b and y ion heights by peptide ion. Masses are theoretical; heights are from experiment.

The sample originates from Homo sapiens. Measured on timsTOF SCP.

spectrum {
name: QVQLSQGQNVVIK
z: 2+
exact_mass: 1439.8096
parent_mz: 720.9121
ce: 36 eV
- 356.193 / 86.7 <b3>
- 359.265 / 84.8 <y3>
- 469.277 / 40.9 <b4>
- 556.309 / 100.0 <b5>
- 572.377 / 52.4 <y5>
- 741.389 / 81.0 <b7>
- 757.457 / 73.3 <y7>
- 869.448 / 89.5 <b8>
- 885.515 / 91.4 <y8>
- 972.547 / 36.2 <y9>
- 1213.690 / 18.1 <y11>
}

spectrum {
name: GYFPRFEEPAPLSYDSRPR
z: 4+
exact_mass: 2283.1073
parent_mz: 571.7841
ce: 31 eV
- 258.156 / 46.4 <y4²⁺>
- 368.160 / 56.7 <b3>
- 397.201 / 60.2 <y6²⁺>
- 428.273 / 23.0 <y3>
- 440.717 / 47.1 <y7²⁺>
- 497.259 / 57.9 <y8²⁺>
- 515.305 / 64.4 <y4>
- 545.786 / 100.0 <y9²⁺>
- 581.304 / 39.5 <y10²⁺>
- 621.314 / 21.8 <b5>
- 629.831 / 85.1 <y11²⁺>
- 630.332 / 18.8 <y5>
- 768.383 / 16.9 <b6>
- 793.395 / 16.1 <y6>
- 880.427 / 17.2 <y7>
- 897.425 / 13.4 <b7>
- 993.511 / 14.9 <y8>
- 1026.468 / 49.4 <b8>
- 1090.564 / 17.2 <y9>
}

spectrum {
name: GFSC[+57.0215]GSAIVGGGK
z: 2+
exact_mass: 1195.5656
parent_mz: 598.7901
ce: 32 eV
- 318.177 / 100.0 <y4>
- 417.246 / 45.8 <y5>
- 530.330 / 86.4 <y6>
- 601.367 / 48.3 <y7>
- 688.399 / 53.4 <y8>
- 745.420 / 60.2 <y9>
- 905.451 / 31.3 <y10>
- 992.483 / 85.6 <y11>
- 993.446 / 48.3 <b11>
}

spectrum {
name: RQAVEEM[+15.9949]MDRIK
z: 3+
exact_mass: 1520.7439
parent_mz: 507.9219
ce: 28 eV
- 356.204 / 72.1 <b3>
- 357.182 / 66.9 <b6²⁺>
- 405.204 / 100.0 <y6²⁺>
- 416.298 / 67.6 <y3>
- 455.272 / 81.6 <b4>
- 531.325 / 49.3 <y4>
- 584.315 / 41.9 <b5>
- 662.365 / 48.5 <y5>
- 688.326 / 49.3 <b11²⁺>
- 713.358 / 30.2 <b6>
- 809.401 / 24.3 <y6>
}

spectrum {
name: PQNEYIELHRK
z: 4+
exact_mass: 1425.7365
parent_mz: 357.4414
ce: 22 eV
- 340.162 / 23.7 <b3>
- 341.703 / 5.8 <y5²⁺>
- 398.245 / 100.0 <y6²⁺>
- 440.273 / 59.0 <y3>
- 469.204 / 41.0 <b4>
- 553.357 / 50.6 <y4>
- 632.267 / 24.4 <b5>
- 682.399 / 40.4 <y5>
}